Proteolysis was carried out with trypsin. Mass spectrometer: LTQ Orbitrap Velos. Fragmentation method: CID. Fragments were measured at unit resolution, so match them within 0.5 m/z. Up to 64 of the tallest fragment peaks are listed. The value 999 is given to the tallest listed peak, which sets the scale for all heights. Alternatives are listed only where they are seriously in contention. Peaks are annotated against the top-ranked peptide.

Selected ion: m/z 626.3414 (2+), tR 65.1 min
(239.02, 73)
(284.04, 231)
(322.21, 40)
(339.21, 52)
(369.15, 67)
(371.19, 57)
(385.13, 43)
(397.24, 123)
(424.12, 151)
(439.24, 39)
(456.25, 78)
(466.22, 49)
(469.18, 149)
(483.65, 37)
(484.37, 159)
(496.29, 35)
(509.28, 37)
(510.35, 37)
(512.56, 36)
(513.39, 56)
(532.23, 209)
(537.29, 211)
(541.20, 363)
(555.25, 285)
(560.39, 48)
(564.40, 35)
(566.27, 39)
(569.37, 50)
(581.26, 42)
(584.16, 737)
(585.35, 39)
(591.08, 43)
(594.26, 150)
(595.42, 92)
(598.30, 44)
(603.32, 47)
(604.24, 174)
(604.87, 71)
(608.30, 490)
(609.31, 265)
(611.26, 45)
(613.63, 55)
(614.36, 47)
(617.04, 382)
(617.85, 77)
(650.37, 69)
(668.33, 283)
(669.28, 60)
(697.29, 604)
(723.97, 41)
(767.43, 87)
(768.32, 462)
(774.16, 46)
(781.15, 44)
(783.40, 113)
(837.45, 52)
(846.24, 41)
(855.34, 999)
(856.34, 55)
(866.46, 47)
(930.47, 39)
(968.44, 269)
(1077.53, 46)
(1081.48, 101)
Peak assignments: 322.21 = y2 +M[+15.9949]R; 469.18 = y3 +F; 584.16 = y4 +D; 697.29 = y5 +L; 768.32 = y6 +A; 855.34 = y7 +S; 968.44 = y8 +L; 1081.48 = y9 +L; 541.20 = y9^2; 284.04 = b3 +AVL; 397.24 = b4 +L; 484.37 = b5 +S; 555.25 = b6 +A; 668.33 = b7 +L; 783.40 = b8 +D; 930.47 = b9 +F; 1077.53 = b10 +M[+15.9949]; 566.27 = y4-18; 532.23 = y9-18^2; 466.22 = b5-18; 537.29 = b6-18; 650.37 = b7-18; 369.15 = a4; 456.25 = a5; 617.04 = precursor-18^2; 585.35 = y4 M+1; 669.28 = b7 M+1; 856.34 = y7 M+1
Leading candidate: AVLLSALDFM[+15.9949]R (99%)
Modified residues: oxidation on M10 | Theoretical neutral mass: 1250.6693 Da | Error: -0.8 ppm | Share of listed intensity explained: 69% | Backbone bonds with an ion: 9 of 10 | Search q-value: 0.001 | Precursor neutral mass: 1250.668 Da | Order not fixed by the main ion series: A1-V2